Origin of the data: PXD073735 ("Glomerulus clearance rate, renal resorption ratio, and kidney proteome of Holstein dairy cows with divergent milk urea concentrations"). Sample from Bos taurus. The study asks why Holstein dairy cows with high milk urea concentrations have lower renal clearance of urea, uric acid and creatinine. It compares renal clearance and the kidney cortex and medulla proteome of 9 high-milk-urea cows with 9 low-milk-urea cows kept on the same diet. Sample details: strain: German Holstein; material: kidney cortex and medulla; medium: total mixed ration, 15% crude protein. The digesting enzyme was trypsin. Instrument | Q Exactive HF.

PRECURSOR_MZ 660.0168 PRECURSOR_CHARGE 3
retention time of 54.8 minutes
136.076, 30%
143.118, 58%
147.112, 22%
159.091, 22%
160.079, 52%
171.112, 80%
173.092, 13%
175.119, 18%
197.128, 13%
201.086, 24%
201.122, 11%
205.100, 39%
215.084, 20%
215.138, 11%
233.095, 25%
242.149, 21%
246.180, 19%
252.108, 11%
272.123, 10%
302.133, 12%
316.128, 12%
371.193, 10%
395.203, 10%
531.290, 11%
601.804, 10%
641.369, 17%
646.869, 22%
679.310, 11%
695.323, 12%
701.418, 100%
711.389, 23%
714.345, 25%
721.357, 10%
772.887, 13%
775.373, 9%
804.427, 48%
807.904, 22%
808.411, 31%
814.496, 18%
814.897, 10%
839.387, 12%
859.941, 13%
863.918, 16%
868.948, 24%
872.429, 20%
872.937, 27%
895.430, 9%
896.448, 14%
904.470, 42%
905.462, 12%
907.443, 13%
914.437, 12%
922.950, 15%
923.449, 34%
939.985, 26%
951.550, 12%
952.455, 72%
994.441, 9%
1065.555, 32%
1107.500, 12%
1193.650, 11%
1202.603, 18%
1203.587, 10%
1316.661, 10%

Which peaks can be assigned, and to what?
147.112 = y1 +K | 246.180 = y2 +V | 701.418 = y7 | 814.496 = y8 +I | 951.550 = y9 +H | 1193.650 = y11 +QN | 646.869 = y12^2+ +V | 711.389 = y13^2+ +E | 804.427 = y14^2+ +W | 868.948 = y15^2+ +E | 904.470 = y16^2+ +A | 939.985 = y17^2+ +A | 171.112 = b2 +VA | 242.149 = b3 +A | 371.193 = b4 +E | 859.941 = y15-18^2+ | 895.430 = b8-18 | 143.118 = a2 | 173.092 = int(AE-28) | 197.128 = int(TI-18) | 201.086 = int(AE) | 215.138 = int(TI) | 252.108 = int(NH) | 272.123 = int(AAE) | 316.128 = int(EW) | 159.091 = imm. W

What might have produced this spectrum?
VAAEWEVQNHIPSGTIVK
Match confidence: very high

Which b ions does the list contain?
b2, b3 and b4.

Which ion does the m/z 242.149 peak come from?
Assignment for m/z 242.149: b3, i.e. the first 3 residues (VAA), charge 1+.

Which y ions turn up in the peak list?
y1, y2, y7, y8, y9, y11, y12, y13, y14, y15, y16 and y17.